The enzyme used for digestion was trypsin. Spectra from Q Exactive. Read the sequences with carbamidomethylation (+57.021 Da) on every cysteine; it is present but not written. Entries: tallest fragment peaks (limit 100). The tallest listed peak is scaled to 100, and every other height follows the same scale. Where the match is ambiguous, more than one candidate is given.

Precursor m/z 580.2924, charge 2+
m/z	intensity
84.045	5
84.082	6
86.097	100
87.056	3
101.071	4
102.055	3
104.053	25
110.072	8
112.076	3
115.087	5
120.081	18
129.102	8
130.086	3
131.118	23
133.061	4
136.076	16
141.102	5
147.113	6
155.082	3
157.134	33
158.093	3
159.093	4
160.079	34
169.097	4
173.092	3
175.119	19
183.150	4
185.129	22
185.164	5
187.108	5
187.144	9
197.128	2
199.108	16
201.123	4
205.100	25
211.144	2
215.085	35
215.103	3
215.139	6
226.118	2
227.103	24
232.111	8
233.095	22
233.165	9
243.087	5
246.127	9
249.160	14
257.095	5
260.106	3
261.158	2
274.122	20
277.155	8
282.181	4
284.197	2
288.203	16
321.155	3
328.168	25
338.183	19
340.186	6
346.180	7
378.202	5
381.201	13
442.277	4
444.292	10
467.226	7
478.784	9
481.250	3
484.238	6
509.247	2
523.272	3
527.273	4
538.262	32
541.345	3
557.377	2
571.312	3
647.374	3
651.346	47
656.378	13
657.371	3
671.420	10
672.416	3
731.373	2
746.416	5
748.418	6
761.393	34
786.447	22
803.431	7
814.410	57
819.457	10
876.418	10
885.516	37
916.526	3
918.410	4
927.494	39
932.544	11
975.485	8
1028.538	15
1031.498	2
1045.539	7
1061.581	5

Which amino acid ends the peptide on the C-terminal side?
Residue: arginine (R).

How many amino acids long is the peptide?
9 residues.

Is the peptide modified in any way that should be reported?
No, none to report.

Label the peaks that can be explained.
y1 +R: 175.12
y2 +Y: 338.18
y3 +E: 467.23
y4 +A: 538.26
y5 +L: 651.35
y6 +Y: 814.41
y7 +L: 927.49
y8 +T: 1028.54
b2 +MT: 233.10
b3 +L: 346.18
b4 +Y: 509.25
y1-NH3: 158.09
y2-NH3: 321.16
b2-H2O: 215.09
b3-H2O: 328.17
a2: 205.10
a4: 481.25
internal LA-CO: 157.13
internal LA: 185.13
internal TL-CO: 187.14
internal TL-H2O: 197.13
internal TL: 215.14
internal LY-CO: 249.16
internal LY: 277.16
internal TLY: 378.20
immonium E-H2O: 84.05
immonium L/I: 86.10
immonium E: 102.06
immonium M: 104.05
immonium Y: 136.08

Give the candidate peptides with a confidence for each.
MTLYLAEYR (99%)

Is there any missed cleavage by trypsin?
Zero.

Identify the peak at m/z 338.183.
The ion observed at m/z 338.183 is y2. It represents the last 2 residues (YR), charge 1+.

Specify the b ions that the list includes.
b2, b3 and b4.